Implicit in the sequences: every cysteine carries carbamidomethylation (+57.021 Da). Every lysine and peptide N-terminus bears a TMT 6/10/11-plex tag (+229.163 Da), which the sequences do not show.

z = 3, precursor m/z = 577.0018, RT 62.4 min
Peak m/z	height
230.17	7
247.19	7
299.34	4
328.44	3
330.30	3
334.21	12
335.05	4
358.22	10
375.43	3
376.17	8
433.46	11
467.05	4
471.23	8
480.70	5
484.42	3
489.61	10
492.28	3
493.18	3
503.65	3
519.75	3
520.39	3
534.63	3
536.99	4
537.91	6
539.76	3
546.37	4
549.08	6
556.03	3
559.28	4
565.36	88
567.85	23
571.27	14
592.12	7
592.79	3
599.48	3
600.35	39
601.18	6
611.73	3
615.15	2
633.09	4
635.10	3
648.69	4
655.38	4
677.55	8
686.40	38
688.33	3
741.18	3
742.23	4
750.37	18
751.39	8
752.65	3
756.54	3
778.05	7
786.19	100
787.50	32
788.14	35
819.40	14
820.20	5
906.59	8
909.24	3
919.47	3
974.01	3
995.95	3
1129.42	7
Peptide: unidentified
Precursor neutral mass: 1727.984 Da

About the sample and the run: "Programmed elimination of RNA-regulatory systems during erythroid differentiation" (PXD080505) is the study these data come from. Species listed for the study: Homo sapiens and Mus musculus. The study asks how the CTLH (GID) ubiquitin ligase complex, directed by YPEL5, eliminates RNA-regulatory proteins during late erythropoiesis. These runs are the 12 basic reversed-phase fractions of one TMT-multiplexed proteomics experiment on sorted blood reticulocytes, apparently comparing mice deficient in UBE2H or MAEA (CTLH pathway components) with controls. Conditions of this sample: material: sorted blood reticulocytes; method: TMT multiplexed, SPS-MS3 with FAIMS; fraction: BPRP fraction 12. The digesting enzyme was trypsin. Precursor fragmentation: CID. Fragment tolerance: 0.5 m/z.